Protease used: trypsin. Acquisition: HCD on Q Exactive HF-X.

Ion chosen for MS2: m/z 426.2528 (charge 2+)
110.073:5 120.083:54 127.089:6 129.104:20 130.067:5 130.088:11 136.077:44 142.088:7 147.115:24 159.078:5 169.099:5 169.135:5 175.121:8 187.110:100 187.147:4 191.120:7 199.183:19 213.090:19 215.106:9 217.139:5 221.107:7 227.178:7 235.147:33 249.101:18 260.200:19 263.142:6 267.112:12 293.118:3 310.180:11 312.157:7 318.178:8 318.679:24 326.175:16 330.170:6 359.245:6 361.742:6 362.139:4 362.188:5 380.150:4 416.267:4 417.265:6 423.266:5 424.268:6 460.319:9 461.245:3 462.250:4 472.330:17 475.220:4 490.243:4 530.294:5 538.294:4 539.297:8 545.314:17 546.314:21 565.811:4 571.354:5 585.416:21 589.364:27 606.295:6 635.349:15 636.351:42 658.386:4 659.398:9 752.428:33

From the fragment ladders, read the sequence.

Charge 2+ and m/z 426.2528 put the neutral mass of the precursor at 850.491 Da.

The y-ion series, read from the C-terminus, with a start of 19.018 (water plus a proton):
y1 147.115: +128.097 = K
y2 260.200: +113.085 = L/I
y4 460.319: +200.119 = a gap that may be L/I + S, or T + V (this step gives no order)
y5 589.364: +129.045 = E
y6 752.428: +163.064 = Y
Spacing between the final y ion and MH+: 99.07 = V

Reading, N- to C-terminus: VYE<gap 200.119>LK (unresolved stretches are given as masses). L stands for leucine or isoleucine, which have the same mass.

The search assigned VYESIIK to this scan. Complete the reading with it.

200.119 = SI (calculated 200.116)
The whole peptide comes to 850.480 Da, against 850.491 measured.

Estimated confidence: almost certain
Annotated peaks: 129.104 -> y(1)-H2O, 130.088 -> y(1)-NH3, 136.077 -> imm Y, 147.115 -> y(1), 235.147 -> a(2), 260.200 -> y(2), 263.142 -> b(2), 312.157 -> int(ESI-H2O), 330.170 -> int(ESI), 362.139 -> int(YES-H2O), 380.150 -> int(YES), 460.319 -> y(4), 571.354 -> y(5)-H2O, 589.364 -> y(5), 752.428 -> y(6)